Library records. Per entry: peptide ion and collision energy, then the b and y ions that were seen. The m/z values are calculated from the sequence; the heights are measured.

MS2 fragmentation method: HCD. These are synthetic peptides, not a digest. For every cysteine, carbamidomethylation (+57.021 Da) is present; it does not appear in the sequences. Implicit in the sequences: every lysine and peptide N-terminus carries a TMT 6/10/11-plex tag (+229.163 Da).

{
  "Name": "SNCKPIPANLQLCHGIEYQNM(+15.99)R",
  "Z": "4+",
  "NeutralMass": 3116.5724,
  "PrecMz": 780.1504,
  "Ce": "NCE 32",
  "data": {"175.119": [7, "y1"], "317.202": [2, "b1"], "322.154": [1, "y2"], "431.245": [1, "b2"], "436.197": [3, "y3"], "474.770": [34, "b4++"], "523.297": [3, "b5++"], "564.256": [3, "y4"], "579.839": [100, "b6++"], "582.267": [15, "y9++"], "591.276": [2, "b3"], "662.282": [7, "y10++"], "663.884": [17, "b8++"], "698.045": [11, "b14+++"], "717.052": [34, "b15+++"], "718.824": [4, "y11++"], "720.905": [68, "b9++"], "727.319": [10, "y5"], "754.747": [13, "b16+++"], "777.447": [42, "b10++"], "782.853": [1, "y12++"], "797.761": [19, "b17+++"], "839.395": [1, "y13++"], "841.477": [62, "b11++"], "843.109": [2, "y19+++"], "852.115": [3, "b18+++"], "856.362": [14, "y6"], "894.801": [4, "b19+++"], "896.452": [1, "y20+++"], "898.019": [26, "b12++"], "932.816": [3, "b20+++"], "934.466": [2, "y21+++"], "969.446": [8, "y7"], "978.034": [20, "b13++"], "980.462": [8, "y16++"], "981.828": [2, "b21+++"], "1026.467": [26, "y8"], "1046.563": [1, "b14++"], "1075.074": [2, "b15++"], "1085.530": [1, "y18++"], "1158.671": [7, "b6"], "1163.526": [9, "y9"], "1323.557": [7, "y10"], "1436.641": [2, "y11"]}
}

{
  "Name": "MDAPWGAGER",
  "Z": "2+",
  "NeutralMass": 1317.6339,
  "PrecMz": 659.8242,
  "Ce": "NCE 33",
  "data": {"175.119": [45, "y1"], "304.162": [2, "y2"], "361.211": [18, "b1"], "432.220": [2, "y4"], "476.238": [100, "b2"], "489.242": [6, "y5"], "547.275": [36, "b3"], "644.328": [8, "b4"], "675.321": [5, "y6"], "772.374": [27, "y7"], "830.407": [12, "b5"], "843.411": [88, "y8"], "887.428": [14, "b6"], "958.465": [29, "b7"], "1015.487": [6, "b8"], "1144.529": [14, "b9"]}
}

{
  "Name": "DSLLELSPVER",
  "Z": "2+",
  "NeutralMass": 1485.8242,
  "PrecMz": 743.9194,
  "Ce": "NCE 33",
  "data": {"175.119": [99, "y1"], "304.162": [7, "y2"], "345.197": [100, "b1"], "432.229": [33, "b2"], "500.283": [26, "y4"], "545.313": [41, "b3"], "587.315": [21, "y5"], "658.397": [46, "b4"], "700.399": [62, "y6"], "787.440": [88, "b5"], "829.441": [28, "y7"], "900.524": [39, "b6"], "942.525": [30, "y8"], "987.556": [57, "b7"], "1055.609": [11, "y9"], "1142.642": [64, "y10"], "1183.677": [10, "b9"], "1312.720": [22, "b10"]}
}

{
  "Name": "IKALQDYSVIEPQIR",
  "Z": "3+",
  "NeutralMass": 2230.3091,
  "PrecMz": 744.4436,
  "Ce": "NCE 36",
  "data": {"175.119": [19, "y1"], "257.161": [1, "y4++"], "288.203": [3, "y2"], "343.254": [8, "b1"], "350.760": [11, "b2++"], "386.278": [25, "b3++"], "416.262": [1, "y3"], "442.820": [24, "b4++"], "506.850": [21, "b5++"], "513.314": [62, "y4"], "564.363": [100, "b6++"], "642.357": [11, "y5"], "645.895": [21, "b7++"], "689.411": [44, "b8++"], "700.512": [3, "b2"], "738.945": [21, "b9++"], "755.441": [20, "y6"], "771.549": [3, "b3"], "795.487": [10, "b10++"], "854.509": [10, "y7"], "860.008": [13, "b11++"], "884.633": [3, "b4"], "941.541": [18, "y8"], "945.038": [6, "y14++"], "1012.692": [1, "b5"], "1029.106": [3, "b14++"], "1104.605": [21, "y9"], "1127.719": [3, "b6"], "1219.632": [9, "y10"], "1347.690": [6, "y11"], "1377.814": [2, "b8"], "1460.774": [3, "y12"], "1531.812": [3, "y13"]}
}

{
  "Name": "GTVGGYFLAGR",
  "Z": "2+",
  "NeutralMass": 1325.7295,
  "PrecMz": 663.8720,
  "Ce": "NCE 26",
  "data": {"175.119": [100, "y1"], "232.140": [18, "y2"], "287.192": [39, "b1"], "303.178": [20, "y3"], "388.239": [54, "b2"], "416.262": [13, "y4"], "487.308": [44, "b3"], "544.329": [18, "b4"], "563.330": [12, "y5"], "601.351": [35, "b5"]}
}

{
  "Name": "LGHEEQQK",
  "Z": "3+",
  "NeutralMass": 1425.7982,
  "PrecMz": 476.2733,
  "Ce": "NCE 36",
  "data": {"269.171": [95, "b3++"], "333.692": [79, "b4++"], "343.254": [9, "b1"], "376.276": [100, "y1"], "398.214": [60, "b5++"], "400.276": [96, "b2"], "462.243": [11, "b6++"], "504.334": [66, "y2"], "537.335": [95, "b3"], "632.393": [39, "y3"], "666.377": [22, "b4"], "761.435": [13, "y4"], "795.420": [8, "b5"]}
}

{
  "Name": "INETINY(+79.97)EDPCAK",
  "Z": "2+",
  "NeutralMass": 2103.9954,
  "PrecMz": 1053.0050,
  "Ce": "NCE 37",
  "data": {"343.254": [13, "b1"], "376.276": [20, "y1"], "447.313": [12, "y2"], "457.297": [12, "b2"], "586.340": [16, "b3"], "607.344": [4, "y3"], "687.387": [18, "b4"], "704.396": [100, "y4"], "800.472": [9, "b5"], "819.423": [7, "y5"], "914.514": [7, "b6"], "948.466": [2, "y6"], "1286.587": [3, "b8"], "1305.538": [3, "y8"], "1401.614": [13, "b9"]}
}

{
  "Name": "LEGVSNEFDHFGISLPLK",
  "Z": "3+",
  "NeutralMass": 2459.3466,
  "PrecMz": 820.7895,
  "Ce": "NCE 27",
  "data": {"343.254": [38, "b1"], "376.276": [12, "y1"], "472.297": [6, "b2"], "586.413": [100, "y3"], "620.884": [18, "y9++"], "679.333": [53, "b10++"], "699.497": [18, "y4"], "752.867": [47, "b11++"], "781.378": [41, "b12++"], "786.529": [41, "y5"], "837.920": [65, "b13++"], "881.436": [26, "b14++"], "899.613": [6, "y6"], "937.978": [26, "b15++"], "956.634": [35, "y7"], "1103.703": [12, "y8"], "1220.600": [18, "b9"]}
}

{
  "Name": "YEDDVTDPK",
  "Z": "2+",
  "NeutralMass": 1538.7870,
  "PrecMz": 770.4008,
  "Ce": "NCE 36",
  "data": {"376.276": [5, "y1"], "393.234": [5, "b1"], "473.328": [100, "y2"], "522.276": [5, "b2"], "588.355": [2, "y3"], "637.303": [11, "b3"], "689.403": [2, "y4"], "752.330": [17, "b4"], "788.472": [3, "y5"], "851.398": [5, "b5"], "903.498": [2, "y6"], "952.446": [3, "b6"], "1018.525": [1, "y7"], "1067.473": [48, "b7"], "1147.568": [1, "y8"]}
}

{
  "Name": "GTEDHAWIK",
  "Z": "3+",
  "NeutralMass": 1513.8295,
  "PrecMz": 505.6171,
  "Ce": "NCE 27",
  "data": {"338.223": [2, "y3++"], "373.742": [2, "y4++"], "376.276": [39, "y1"], "385.188": [100, "b5++"], "420.706": [95, "b6++"], "442.271": [7, "y5++"], "489.360": [57, "y2"], "513.746": [39, "b7++"], "517.282": [8, "b3"], "570.288": [10, "b8++"], "632.309": [25, "b4"], "675.439": [51, "y3"], "746.476": [17, "y4"], "769.368": [6, "b5"], "840.405": [4, "b6"]}
}

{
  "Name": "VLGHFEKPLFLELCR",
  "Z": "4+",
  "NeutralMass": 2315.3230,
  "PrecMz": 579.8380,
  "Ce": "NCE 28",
  "data": {"318.705": [50, "b4++"], "392.239": [19, "b5++"], "423.929": [100, "b7+++"], "448.234": [12, "y3"], "456.280": [12, "b8+++"], "456.761": [31, "b6++"], "493.974": [44, "b9+++"], "499.344": [31, "b3"], "524.286": [19, "y8++"], "542.997": [31, "b10+++"], "577.276": [25, "y4"], "580.692": [19, "b11+++"], "623.706": [12, "b12+++"], "635.390": [56, "b7++"], "636.403": [31, "b4"], "690.360": [25, "y5"], "702.915": [38, "y9++"], "767.437": [38, "y10++"], "837.429": [25, "y6"], "840.971": [44, "y11++"], "1047.566": [31, "y8"]}
}